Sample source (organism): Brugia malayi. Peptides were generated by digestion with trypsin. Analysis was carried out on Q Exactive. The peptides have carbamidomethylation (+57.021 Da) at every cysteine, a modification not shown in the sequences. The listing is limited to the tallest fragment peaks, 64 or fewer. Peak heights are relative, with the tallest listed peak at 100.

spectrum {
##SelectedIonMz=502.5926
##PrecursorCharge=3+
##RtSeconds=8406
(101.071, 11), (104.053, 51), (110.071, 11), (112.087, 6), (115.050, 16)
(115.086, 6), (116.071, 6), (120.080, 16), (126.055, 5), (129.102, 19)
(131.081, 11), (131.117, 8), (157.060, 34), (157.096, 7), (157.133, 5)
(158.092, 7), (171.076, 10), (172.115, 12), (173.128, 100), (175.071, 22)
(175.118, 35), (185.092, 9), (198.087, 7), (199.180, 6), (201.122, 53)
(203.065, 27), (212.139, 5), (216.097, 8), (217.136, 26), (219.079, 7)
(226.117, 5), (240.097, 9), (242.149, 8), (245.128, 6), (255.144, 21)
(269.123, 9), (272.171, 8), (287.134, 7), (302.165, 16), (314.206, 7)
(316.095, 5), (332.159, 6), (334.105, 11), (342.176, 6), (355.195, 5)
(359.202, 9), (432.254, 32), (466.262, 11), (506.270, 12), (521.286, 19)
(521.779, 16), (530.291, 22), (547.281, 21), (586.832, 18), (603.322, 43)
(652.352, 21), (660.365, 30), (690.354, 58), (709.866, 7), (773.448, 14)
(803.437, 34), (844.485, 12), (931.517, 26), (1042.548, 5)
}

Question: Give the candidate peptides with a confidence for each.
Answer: SDMIQSAIIDKER, 99%

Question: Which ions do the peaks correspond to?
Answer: Imm-M (104.053), y(1) (175.118), y(3) (432.254), y(5) (660.365), b(2) (203.065), y(8) (931.517), a(2) (175.071), y(9)++ (530.291), y(11)++ (652.352), y(4) (547.281), y(9)-H2O++ (521.286), y(10)++ (586.832), y(9)-NH3++ (521.779), y(6) (773.448), y(7) (844.485), b(3) (334.105), y(8)++ (466.262), Imm-Q (101.071), y(2)-NH3 (287.134), y(1)-NH3 (158.092), y(12)++ (709.866), Imm-R-NH3 (112.087), b(3)-H2O (316.095), y(9)-NH3 (1042.548)

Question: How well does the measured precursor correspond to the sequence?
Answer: The deviation from the calculated m/z of 502.5925 is +0.3 ppm.

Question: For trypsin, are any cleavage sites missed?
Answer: 1 (after K11).

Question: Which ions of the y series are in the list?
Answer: y1, y3, y4, y5, y6, y7, y8, y9, y10, y11 and y12.

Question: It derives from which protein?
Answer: Bm8157, isoform d (Bm8157, A0A1P6CDW2), residues 157 to 169.